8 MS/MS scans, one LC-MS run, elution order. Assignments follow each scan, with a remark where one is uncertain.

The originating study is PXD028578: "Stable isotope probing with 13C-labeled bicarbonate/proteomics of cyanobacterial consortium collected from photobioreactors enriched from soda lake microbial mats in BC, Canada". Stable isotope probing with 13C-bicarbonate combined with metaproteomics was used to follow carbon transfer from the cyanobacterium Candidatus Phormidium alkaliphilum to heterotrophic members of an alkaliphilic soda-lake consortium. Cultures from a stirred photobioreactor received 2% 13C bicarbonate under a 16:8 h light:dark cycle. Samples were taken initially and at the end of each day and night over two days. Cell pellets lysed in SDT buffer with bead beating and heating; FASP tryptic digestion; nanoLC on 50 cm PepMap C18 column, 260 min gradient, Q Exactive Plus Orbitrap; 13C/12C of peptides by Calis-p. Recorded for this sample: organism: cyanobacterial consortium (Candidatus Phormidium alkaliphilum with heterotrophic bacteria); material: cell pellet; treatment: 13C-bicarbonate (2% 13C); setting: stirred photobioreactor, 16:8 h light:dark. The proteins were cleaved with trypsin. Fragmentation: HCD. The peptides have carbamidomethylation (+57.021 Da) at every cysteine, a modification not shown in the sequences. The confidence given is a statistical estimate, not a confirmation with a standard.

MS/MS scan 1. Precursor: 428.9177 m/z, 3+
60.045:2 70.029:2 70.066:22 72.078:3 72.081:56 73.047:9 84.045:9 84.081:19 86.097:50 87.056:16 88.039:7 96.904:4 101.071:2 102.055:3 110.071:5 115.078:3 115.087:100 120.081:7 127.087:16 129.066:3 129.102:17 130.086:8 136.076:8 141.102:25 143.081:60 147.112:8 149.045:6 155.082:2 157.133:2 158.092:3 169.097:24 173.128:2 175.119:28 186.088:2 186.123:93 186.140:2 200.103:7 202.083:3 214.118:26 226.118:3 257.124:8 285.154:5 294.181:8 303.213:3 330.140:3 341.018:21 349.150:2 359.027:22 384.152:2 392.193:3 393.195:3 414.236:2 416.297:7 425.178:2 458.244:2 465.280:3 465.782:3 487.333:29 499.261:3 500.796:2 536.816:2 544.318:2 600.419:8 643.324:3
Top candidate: NVAAGSNAIALKR
Match probability: 99%
Assigned peaks:
175.119 → y_1
303.213 → y_2
416.297 → y_3
487.333 → y_4
600.419 → y_5
465.280 → y_9++
500.796 → y_10++
214.118 → b_2
285.154 → b_3
158.092 → y_1-NH3
87.056 → a_1
186.123 → a_2
101.071 → internal AG-CO
115.087 → internal AA-CO
129.066 → internal AG
143.081 → internal AA
186.088 → internal NA
200.103 → internal AAG
202.083 → internal SN
330.140 → internal AGSN
60.045 → imm. S
72.081 → imm. V
84.081 → imm. K-NH3
86.097 → imm. L/I
465.782 → y_9++ isotope

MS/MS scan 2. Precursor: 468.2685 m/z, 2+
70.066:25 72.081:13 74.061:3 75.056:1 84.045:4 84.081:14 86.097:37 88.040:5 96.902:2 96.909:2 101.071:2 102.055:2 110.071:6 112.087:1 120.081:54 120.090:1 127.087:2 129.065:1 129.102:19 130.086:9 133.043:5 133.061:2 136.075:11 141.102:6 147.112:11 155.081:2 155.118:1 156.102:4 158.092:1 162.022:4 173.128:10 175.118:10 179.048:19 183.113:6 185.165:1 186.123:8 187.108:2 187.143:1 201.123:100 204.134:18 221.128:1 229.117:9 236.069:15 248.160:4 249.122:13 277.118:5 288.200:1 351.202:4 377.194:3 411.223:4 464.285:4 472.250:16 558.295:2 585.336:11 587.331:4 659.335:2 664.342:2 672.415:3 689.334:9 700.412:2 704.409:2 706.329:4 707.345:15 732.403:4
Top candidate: not identified

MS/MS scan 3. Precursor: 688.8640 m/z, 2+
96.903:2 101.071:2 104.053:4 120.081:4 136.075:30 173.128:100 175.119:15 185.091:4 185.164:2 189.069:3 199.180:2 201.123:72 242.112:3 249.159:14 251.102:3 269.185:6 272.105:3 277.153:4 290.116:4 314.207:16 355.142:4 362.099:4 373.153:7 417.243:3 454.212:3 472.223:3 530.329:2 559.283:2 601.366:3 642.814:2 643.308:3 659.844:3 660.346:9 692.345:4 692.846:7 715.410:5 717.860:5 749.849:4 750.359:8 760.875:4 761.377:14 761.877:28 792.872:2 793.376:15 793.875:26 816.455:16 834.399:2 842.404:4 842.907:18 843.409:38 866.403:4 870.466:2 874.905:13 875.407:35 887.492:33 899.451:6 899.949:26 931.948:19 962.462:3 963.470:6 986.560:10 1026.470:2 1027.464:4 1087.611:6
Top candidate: MGTTVATNALLER
Match probability: 99%
Assigned peaks:
175.119 → y_1
417.243 → y_3
530.329 → y_4
601.366 → y_5
715.410 → y_6
816.455 → y_7
887.492 → y_8
986.560 → y_9
1087.611 → y_10
189.069 → b_2
290.116 → b_3
870.466 → y_8-NH3
272.105 → b_3-H2O
373.153 → b_4-H2O
472.223 → b_5-H2O
104.053 → imm. M

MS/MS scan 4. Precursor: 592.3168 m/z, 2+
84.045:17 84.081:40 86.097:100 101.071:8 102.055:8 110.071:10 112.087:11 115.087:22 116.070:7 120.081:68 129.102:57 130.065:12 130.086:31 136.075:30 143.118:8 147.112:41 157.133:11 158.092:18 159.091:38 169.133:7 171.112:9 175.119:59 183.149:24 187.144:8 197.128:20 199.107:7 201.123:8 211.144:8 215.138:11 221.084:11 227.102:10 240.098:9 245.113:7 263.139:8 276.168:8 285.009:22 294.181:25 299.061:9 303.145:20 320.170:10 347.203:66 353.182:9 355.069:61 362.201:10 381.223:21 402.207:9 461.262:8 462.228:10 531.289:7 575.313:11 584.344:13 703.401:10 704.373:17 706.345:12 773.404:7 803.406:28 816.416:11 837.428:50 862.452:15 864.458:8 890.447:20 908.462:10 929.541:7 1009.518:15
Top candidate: (-17.03)-QLRPMIDATR
Match probability: 99%
Assigned peaks:
175.119 → y_1
276.168 → y_2
347.203 → y_3
462.228 → y_4
575.313 → y_5
803.406 → y_7
402.207 → y_7++
381.223 → b_3
837.428 → b_7
908.462 → b_8
1009.518 → b_9
158.092 → y_1-NH3
890.447 → b_8-H2O
84.045 → a_1
197.128 → a_2
86.097 → imm. L/I
101.071 → imm. Q
112.087 → imm. R-NH3

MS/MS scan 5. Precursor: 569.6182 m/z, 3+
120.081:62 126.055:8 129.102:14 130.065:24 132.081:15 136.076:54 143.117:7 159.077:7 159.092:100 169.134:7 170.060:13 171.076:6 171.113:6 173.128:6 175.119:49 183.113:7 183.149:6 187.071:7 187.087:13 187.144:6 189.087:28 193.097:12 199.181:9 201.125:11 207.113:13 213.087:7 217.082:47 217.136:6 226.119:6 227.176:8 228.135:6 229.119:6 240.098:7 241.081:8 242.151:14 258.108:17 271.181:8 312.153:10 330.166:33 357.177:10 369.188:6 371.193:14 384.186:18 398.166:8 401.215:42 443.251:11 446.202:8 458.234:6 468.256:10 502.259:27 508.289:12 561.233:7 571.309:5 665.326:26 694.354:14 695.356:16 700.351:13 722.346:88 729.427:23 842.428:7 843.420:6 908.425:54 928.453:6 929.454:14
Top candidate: SEILQEVWGYTPER
Match probability: 99%
Assigned peaks:
175.119 → y_1
401.215 → y_3
502.259 → y_4
665.326 → y_5
722.346 → y_6
908.425 → y_7
217.082 → b_2
330.166 → b_3
443.251 → b_4
571.309 → b_5
700.351 → b_6
384.186 → y_3-NH3
446.202 → y_7-NH3++
312.153 → b_3-H2O
189.087 → a_2
199.181 → internal IL-CO
201.125 → internal EV-CO
227.176 → internal IL
229.119 → internal EV
240.098 → internal QE-H2O
242.151 → internal LQ
258.108 → internal QE
357.177 → internal QEV
371.193 → internal LQE
136.076 → imm. Y
159.092 → imm. W

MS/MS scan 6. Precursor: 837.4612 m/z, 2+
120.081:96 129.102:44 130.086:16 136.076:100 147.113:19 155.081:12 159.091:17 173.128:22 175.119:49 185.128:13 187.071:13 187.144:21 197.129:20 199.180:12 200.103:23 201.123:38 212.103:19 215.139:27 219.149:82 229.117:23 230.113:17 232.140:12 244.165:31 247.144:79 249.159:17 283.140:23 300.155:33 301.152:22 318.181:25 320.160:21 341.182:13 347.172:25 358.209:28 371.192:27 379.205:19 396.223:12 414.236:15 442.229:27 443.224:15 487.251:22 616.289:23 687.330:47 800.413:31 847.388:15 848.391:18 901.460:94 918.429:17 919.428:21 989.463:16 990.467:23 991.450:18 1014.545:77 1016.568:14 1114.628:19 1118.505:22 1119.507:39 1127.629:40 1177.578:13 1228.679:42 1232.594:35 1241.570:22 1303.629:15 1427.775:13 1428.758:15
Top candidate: VFAQTLITLAEENPK
Match probability: 99%
Assigned peaks:
147.113 → y_1
244.165 → y_2
358.209 → y_3
487.251 → y_4
616.289 → y_5
687.330 → y_6
800.413 → y_7
901.460 → y_8
1014.545 → y_9
1127.629 → y_10
1228.679 → y_11
1427.775 → y_13
247.144 → b_2
318.181 → b_3
129.102 → y_1-H2O
130.086 → y_1-NH3
341.182 → y_3-NH3
442.229 → y_8-H2O++
219.149 → a_2
185.128 → internal LA
187.144 → internal TL-CO
197.129 → internal TL-H2O
200.103 → internal AQ
212.103 → internal NP
215.139 → internal TL
230.113 → internal QT
283.140 → internal AQT-H2O
301.152 → internal AQT
347.172 → internal FAQ
414.236 → internal AQTL
120.081 → imm. F

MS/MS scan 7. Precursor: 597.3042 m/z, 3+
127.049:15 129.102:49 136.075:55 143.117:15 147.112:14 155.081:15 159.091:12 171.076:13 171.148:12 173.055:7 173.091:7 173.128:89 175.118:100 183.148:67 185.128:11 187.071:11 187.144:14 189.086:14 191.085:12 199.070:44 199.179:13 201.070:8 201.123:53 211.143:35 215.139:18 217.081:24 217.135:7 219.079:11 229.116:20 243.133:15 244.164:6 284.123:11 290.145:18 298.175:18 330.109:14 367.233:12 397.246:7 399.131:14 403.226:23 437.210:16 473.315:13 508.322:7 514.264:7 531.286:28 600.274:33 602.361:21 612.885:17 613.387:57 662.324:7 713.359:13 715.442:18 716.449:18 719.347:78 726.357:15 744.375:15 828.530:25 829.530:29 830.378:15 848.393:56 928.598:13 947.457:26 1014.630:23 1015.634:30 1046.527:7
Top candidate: SLATELEVVEGMQIDR
Match probability: 99%
Assigned peaks:
175.118 → y_1
290.145 → y_2
403.226 → y_3
531.286 → y_4
662.324 → y_5
719.347 → y_6
848.393 → y_7
947.457 → y_8
1046.527 → y_9
201.123 → b_2
744.375 → b_7
514.264 → y_4-NH3
830.378 → y_7-H2O
726.357 → b_7-H2O
173.128 → a_2
244.164 → a_3

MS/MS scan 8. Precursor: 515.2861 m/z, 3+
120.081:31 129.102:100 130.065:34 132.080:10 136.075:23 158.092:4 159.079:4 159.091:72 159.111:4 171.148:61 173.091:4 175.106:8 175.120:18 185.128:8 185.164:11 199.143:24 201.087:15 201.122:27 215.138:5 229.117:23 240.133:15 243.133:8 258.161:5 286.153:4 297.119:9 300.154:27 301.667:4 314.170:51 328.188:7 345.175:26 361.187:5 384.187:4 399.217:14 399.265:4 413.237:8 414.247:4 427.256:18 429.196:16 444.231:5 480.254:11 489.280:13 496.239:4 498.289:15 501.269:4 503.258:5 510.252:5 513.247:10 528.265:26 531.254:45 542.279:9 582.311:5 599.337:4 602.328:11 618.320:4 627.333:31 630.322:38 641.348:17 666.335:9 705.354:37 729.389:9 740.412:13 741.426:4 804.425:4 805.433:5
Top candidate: VVDLAELVSEKWVG
Match probability: 99%
Assigned peaks:
175.106 → y_2
361.187 → y_3
489.280 → y_4
618.320 → y_5
705.354 → y_6
804.425 → y_7
199.143 → b_2
314.170 → b_3
427.256 → b_4
498.289 → b_5
627.333 → b_6
740.412 → b_7
171.148 → a_2
599.337 → a_6
300.154 → internal DLA
328.188 → internal VDL
345.175 → internal SEK
413.237 → internal AELV
414.247 → internal KWV
429.196 → internal DLAE
531.254 → internal SEKW
159.091 → imm. W